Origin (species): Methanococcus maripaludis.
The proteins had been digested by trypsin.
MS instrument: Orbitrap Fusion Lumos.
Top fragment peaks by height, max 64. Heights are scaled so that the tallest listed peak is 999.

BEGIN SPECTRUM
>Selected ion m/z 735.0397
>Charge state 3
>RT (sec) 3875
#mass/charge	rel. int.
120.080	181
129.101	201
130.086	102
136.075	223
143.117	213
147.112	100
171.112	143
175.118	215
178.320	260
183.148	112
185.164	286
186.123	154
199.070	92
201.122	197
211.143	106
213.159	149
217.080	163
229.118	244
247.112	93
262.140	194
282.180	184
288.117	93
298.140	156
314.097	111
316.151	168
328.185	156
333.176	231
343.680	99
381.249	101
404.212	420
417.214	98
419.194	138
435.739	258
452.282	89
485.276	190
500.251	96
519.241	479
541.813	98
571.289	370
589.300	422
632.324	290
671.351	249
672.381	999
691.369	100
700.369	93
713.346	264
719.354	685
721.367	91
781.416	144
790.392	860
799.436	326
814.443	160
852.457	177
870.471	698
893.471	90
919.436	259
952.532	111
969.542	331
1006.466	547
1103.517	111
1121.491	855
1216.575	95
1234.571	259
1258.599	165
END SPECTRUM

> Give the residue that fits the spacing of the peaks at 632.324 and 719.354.
Gap of 87.030 observed, consistent with residue mass 87.032 for serine (S).

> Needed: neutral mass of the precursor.
That works out to 2202.097 Da: (m/z − 1.00728) × 3.

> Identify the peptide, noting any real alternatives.
AVVM[+15.9949]TAPIAVLDSEASLDAADK (prob. 99%)

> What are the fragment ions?
129.101: y1-H2O; 130.086: y1-NH3; 143.117: a2; 147.112: y1; 171.112: b2; 183.148: internal PI-CO; 185.164: internal VL-CO; 199.070: internal SE-H2O; 201.122: internal SL; 211.143: internal PI; 213.159: internal VL; 217.080: internal SE; 229.118: internal LD; 247.112: internal VM[+15.9949]; 262.140: y2; 282.180: internal API; 288.117: internal SEA; 316.151: y3-NH3; 328.185: internal VLD; 333.176: y3; 381.249: internal PIAV; 404.212: y4; 417.214: b4; 419.194: internal VM[+15.9949]TA; 500.251: b5-H2O; 519.241: y5; 571.289: b6-H2O; 589.300: b6; 632.324: y6; 719.354: y7; 781.416: b8-H2O; 790.392: y8; 799.436: b8; 852.457: b9-H2O; 870.471: b9; 919.436: y9; 969.542: b10; 1006.466: y10; 1121.491: y11; 1216.575: y12-H2O; 1234.571: y12

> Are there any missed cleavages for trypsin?
Count: 0.

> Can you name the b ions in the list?
b2, b4, b6, b8, b9 and b10.